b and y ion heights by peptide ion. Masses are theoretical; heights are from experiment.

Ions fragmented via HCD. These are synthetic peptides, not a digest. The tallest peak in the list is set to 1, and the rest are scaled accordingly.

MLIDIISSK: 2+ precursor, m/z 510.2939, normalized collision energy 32
(147.113 0.030) (y1)
(234.145 0.080) (y2)
(245.132 0.490) (b2)
(321.177 0.370) (y3)
(358.216 0.020) (b3)
(388.232 0.010) (y7^2)
(434.261 0.200) (y4)
(473.243 0.040) (b4)
(547.345 0.220) (y5)
(662.372 0.570) (y6)
(775.456 1.000) (y7)
(888.540 0.260) (y8)

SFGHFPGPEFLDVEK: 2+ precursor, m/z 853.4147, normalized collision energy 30
(147.113 0.120) (y1)
(235.108 0.020) (b2)
(276.155 0.080) (y2)
(375.224 0.070) (y3)
(429.188 0.520) (b4)
(478.717 0.010) (b9^2)
(490.251 0.070) (y4)
(552.251 0.040) (b10^2)
(565.790 0.020) (y10^2)
(576.257 0.720) (b5)
(603.335 0.050) (y5)
(639.324 0.040) (y11^2)
(666.306 0.050) (b12^2)
(673.309 0.020) (b6)
(707.854 0.040) (y12^2)
(715.841 0.010) (b13^2)
(730.331 0.030) (b7)
(736.364 0.050) (y13^2)
(750.403 0.090) (y6)
(780.362 0.010) (b14^2)
(956.426 0.040) (b9)
(976.499 0.070) (y8)
(1033.520 0.090) (y9)
(1103.495 0.040) (b10)
(1130.573 1.000) (y10)
(1216.579 0.020) (b11)
(1277.641 0.180) (y11)
(1331.605 0.050) (b12)
(1430.674 0.030) (b13)
(1559.717 0.020) (b14)

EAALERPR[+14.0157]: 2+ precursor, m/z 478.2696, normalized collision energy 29
(189.135 0.530) (y1)
(201.087 0.310) (b2)
(272.124 0.210) (b3)
(286.187 0.280) (y2)
(342.711 0.070) (y5^2)
(378.230 0.290) (y6^2)
(385.208 0.050) (b4)
(413.748 1.000) (y7^2)
(442.288 0.180) (y3)
(571.331 0.080) (y4)
(670.352 0.160) (b6)
(684.415 0.080) (y5)
(755.452 0.080) (y6)
(767.405 0.140) (b7)

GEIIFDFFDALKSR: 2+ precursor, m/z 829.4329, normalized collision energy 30
(175.119 0.030) (y1)
(187.071 0.260) (b2)
(262.151 0.100) (y2)
(300.155 1.000) (b3)
(390.246 0.110) (y3)
(413.239 0.220) (b4)
(418.735 0.020) (y7^2)
(492.269 0.060) (y8^2)
(503.330 0.050) (y4)
(549.783 0.070) (y9^2)
(560.308 0.040) (b5)
(574.367 0.220) (y5)
(623.317 0.260) (y10^2)
(675.335 0.030) (b6)
(679.859 0.200) (y11^2)
(689.394 0.150) (y6)
(736.401 0.080) (y12^2)
(822.403 0.020) (b7)
(836.462 0.250) (y7)
(983.531 0.330) (y8)
(1098.558 0.440) (y9)
(1245.626 0.780) (y10)
(1358.710 0.180) (y11)